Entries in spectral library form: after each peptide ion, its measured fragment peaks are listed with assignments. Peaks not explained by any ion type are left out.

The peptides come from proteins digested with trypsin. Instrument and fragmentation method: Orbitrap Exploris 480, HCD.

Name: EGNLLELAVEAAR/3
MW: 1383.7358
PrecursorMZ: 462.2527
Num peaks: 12
102.055 286 a1
175.119 318 y1
283.104 205 b3-H2O
317.192 452 y3
396.187 210 b4-H2O
446.235 999 y4
509.271 193 b5-H2O
545.304 842 y5
616.341 637 y6
656.331 185 b6
729.427 235 y7
823.422 208 b8-NH3
Probability: 99%

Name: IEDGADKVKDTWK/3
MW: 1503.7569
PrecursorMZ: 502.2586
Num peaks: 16
102.055 120 immonium E
129.102 999 y1-H2O
130.086 153 y1-NH3
147.113 267 y1
215.139 558 a2
243.133 281 b2
333.190 70 y2
345.177 180 KDT internal
434.239 158 y3
549.270 87 y4
574.308 394 y10(2+)
631.821 989 y11(2+)
677.364 116 y5
687.340 356 y12-H2O(2+)
696.343 875 y12(2+)
776.434 115 y6
Probability: 99%

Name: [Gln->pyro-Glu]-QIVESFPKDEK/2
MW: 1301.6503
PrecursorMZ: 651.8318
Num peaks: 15
102.055 199 immonium E
120.081 673 immonium F
129.102 451 y1-H2O
147.113 364 y1
197.128 295 a2
229.118 260 VE internal
258.145 389 y2-H2O
276.156 465 y2
324.191 527 b3
539.773 252 y9(2+)
616.329 999 y5
763.396 364 y6
850.429 693 y7
979.472 470 y8
1027.502 563 b9
Probability: 99%

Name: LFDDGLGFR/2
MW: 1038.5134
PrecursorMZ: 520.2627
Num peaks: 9
120.081 999 immonium F
175.119 181 y1
233.164 534 a2
261.159 201 b2
379.207 72 y3
549.314 214 y5
664.340 185 y6
779.365 799 y7
926.438 334 y8
Probability: 99%

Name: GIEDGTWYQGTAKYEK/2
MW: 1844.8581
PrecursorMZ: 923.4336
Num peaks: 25
129.102 354 y1-H2O
136.075 432 immonium Y
143.118 955 a2
147.113 351 y1
159.091 174 immonium W
171.113 536 b2
276.155 235 y2
439.219 399 y3
567.315 237 y4
638.350 212 y5
716.349 382 y12(2+)
716.848 386 y12(2+) M+1
773.862 256 y13(2+)
796.420 756 y7
829.874 200 y14-NH3(2+)
838.383 431 y14(2+)
906.459 435 y8-H2O
907.450 577 y8-NH3
914.435 361 precursor-H2O(2+)
914.926 596 precursor-NH3(2+)
1087.543 999 y9
1273.619 644 y10
1374.667 187 y11
1431.693 252 y12
1546.722 236 y13
Probability: 99%

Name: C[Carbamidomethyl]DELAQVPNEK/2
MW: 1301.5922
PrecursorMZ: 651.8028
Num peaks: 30
129.102 69 y1-H2O
133.043 192 a1
147.113 61 y1
212.103 41 PN internal
245.077 37 DE internal
248.069 43 a2
276.064 370 b2
276.154 46 y2
313.188 36 LAQ internal
341.144 83 PNE internal
377.112 48 a3
387.097 45 b3-H2O
390.197 56 y3
405.107 575 b3
469.240 49 y4-H2O
470.225 60 y4-NH3
487.250 999 y4
490.195 40 a4
518.190 126 b4
586.318 222 y5
589.227 74 b5
642.800 44 precursor-H2O(2+)
697.353 94 y6-NH3
714.377 152 y6
717.288 49 b6
785.413 503 y7
816.353 38 b7
898.497 207 y8
1027.541 127 y9
1142.568 59 y10
Probability: 99%